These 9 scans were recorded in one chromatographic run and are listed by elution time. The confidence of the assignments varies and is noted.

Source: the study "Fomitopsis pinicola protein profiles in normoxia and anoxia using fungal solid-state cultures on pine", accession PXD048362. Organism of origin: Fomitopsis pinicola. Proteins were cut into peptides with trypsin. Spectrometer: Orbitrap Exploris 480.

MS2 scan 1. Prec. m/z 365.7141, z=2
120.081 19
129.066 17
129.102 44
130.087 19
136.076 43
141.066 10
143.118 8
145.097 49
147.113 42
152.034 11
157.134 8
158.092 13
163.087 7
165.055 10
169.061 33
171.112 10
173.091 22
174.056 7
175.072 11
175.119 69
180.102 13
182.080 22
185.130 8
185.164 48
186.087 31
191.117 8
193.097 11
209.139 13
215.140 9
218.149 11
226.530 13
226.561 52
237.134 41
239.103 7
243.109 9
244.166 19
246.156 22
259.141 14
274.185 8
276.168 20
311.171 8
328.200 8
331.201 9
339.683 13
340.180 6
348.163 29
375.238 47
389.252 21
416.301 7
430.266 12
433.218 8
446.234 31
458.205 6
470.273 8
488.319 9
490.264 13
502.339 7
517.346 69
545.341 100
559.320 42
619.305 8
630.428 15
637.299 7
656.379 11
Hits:
1) GQGIVTR 75%
Peaks accounted for:
175.119 y1
276.168 y2
375.238 y3
488.319 y4
545.341 y5
186.087 b2
243.109 b3
259.141 y2-NH3
656.379 y6-NH3
328.200 y6-H2O^2+
169.061 b2-NH3
158.092 a2

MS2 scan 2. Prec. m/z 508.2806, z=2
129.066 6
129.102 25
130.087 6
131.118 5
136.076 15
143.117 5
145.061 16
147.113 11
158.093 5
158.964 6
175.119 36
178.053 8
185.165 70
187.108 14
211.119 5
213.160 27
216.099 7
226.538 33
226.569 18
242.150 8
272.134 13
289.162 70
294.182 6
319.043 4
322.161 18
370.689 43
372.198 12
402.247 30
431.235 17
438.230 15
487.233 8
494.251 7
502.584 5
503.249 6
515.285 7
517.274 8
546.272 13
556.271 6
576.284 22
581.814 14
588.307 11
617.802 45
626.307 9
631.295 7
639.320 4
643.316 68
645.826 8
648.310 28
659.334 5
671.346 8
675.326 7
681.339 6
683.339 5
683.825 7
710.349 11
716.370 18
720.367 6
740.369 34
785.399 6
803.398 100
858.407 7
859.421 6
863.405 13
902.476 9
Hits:
1) IVSGAADGVAR 90%
2) VLSGAADGVAR 5%
More than one peptide fits the precursor and some of the fragments.
Peaks accounted for (best match):
175.119 y1
402.247 y4
517.274 y5
588.307 y6
716.370 y8
803.398 y9
902.476 y10
213.160 b2
671.346 b8
158.093 y1-NH3
785.399 y9-H2O
185.165 a2
216.099 int(SGA)

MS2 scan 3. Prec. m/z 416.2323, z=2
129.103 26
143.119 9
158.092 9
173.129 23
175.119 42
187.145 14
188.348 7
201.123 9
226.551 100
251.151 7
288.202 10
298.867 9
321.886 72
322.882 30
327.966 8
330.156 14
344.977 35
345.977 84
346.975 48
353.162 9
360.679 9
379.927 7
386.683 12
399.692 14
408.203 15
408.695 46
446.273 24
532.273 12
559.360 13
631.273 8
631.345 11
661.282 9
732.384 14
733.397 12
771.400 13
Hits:
1) VTVDEIR 75%
Peaks accounted for:
175.119 y1
288.202 y2
532.273 y4
631.345 y5
732.384 y6
201.123 b2
158.092 y1-NH3
173.129 a2

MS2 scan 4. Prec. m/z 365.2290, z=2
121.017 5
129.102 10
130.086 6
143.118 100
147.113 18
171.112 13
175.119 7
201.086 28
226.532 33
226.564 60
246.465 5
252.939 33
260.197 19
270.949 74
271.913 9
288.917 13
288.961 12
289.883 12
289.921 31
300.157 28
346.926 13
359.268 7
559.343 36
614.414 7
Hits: unidentified

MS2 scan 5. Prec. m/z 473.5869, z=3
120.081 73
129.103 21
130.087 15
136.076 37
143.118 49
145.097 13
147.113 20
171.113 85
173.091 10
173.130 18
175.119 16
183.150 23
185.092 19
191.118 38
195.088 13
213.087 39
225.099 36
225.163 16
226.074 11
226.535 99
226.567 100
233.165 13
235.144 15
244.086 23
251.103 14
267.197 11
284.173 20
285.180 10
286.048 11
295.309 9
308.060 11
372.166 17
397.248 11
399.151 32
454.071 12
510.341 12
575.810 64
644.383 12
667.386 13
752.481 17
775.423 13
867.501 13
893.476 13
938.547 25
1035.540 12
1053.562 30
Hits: no peptide assigned

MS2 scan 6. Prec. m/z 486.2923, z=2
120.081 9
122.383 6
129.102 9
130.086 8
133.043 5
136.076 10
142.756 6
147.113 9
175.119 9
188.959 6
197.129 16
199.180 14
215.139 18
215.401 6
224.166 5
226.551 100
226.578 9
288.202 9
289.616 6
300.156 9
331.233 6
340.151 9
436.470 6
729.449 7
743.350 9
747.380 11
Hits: unidentified

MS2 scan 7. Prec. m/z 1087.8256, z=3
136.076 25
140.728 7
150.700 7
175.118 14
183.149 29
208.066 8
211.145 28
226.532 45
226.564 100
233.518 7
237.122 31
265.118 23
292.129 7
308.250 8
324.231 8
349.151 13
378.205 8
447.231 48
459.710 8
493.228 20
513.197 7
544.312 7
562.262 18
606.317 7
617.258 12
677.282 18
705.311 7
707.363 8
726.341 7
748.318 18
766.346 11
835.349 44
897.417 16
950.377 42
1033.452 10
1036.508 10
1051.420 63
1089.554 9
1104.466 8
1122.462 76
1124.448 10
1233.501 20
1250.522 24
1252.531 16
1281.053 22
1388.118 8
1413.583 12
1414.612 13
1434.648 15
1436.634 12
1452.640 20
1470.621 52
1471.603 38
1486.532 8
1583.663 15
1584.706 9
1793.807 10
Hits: no reliable match

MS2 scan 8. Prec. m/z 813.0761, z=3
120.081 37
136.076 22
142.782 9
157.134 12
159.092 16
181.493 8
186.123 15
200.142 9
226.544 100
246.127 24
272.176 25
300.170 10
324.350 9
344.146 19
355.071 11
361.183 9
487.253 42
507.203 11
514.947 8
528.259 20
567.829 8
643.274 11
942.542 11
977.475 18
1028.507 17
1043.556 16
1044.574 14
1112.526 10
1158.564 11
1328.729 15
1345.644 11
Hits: unknown

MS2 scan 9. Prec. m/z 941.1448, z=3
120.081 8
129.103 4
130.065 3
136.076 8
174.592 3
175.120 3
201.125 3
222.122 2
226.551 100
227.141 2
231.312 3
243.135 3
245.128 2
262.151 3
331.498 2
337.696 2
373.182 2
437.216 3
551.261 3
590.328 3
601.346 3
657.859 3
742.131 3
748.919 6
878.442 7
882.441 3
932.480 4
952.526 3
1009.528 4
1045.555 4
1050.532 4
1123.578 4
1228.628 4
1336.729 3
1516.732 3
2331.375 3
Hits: none found